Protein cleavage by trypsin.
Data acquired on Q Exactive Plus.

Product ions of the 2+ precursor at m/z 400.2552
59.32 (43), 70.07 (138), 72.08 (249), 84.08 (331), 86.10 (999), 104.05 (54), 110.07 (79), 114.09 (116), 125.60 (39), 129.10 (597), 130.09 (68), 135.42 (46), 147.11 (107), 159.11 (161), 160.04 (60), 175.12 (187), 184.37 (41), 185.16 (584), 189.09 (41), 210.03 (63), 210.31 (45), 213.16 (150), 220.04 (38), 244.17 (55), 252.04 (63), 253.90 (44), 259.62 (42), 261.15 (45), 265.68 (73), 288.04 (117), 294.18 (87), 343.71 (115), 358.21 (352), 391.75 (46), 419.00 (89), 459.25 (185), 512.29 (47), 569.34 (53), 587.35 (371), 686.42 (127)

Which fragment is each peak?
y1 (147.11) | y3 (261.15) | y4 (358.21) | y5 (459.25) | y6 (587.35) | y6(2+) (294.18) | y7 (686.42) | y7(2+) (343.71) | b2 (213.16) | y1-H2O (129.10) | y1-NH3 (130.09) | y6-H2O (569.34) | a2 (185.16) | precursor-NH3(2+) (391.75) | Imm-P (70.07) | Imm-V (72.08) | Imm-K-NH3 (84.08) | Imm-L/I (86.10)

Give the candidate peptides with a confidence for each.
{"IVKTPGGK": "confident"}

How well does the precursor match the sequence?
The computed m/z is 400.2554; the error is therefore -0.6 ppm.

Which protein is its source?
Large ribosomal subunit protein eL34z (RPL34A, Q42351), residues 22 to 29; it is shared, with other genes numbering 5.

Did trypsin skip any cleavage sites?
The missed-cleavage count is 1, with no cut after K3.

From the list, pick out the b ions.
b2.